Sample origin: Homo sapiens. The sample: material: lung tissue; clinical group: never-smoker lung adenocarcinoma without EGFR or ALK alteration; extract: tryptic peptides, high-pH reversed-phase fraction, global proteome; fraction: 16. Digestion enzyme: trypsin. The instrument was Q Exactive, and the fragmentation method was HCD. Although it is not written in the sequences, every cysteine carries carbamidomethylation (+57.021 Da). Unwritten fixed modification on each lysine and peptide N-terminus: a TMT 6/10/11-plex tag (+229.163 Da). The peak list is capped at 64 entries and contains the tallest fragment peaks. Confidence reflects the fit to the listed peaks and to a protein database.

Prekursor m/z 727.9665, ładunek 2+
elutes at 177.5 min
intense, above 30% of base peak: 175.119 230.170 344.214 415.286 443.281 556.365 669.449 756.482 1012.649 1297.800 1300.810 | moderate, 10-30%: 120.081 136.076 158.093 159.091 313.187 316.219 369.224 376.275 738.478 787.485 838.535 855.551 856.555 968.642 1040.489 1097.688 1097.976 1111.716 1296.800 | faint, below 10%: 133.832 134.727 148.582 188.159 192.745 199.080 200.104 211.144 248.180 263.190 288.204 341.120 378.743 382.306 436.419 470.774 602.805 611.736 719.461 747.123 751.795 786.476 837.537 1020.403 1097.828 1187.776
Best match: NVLISVLQAIR, 0.99
Mods: only the fixed ones
Mass error: +0.1 ppm
Explained intensity: 61%
Cleavages seen: 9 of 10
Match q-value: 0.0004
Source protein: Cytoplasmic FMR1-interacting protein 2 (CYFIP2, Q96F07)
Species: Homo sapiens
Measured neutral mass: 1453.918 Da
Order not fixed by the main ion series: Q8-A9
Peak annotations:
ion	m/z
y1	175.119
y2	288.204
y7	786.476
y9	1012.649
y10	1111.716
b1	344.214
b2	443.281
b3	556.365
b4	669.449
b5	756.482
b6	855.551
b7	968.642
y1-NH3	158.093
b5-H2O	738.478
b6-H2O	837.537
a1	316.219
a2	415.286
precursor-NH3 2+	719.461
int. QA	200.104
int. LQA	313.187
intact tag	230.170
b6 13C	856.555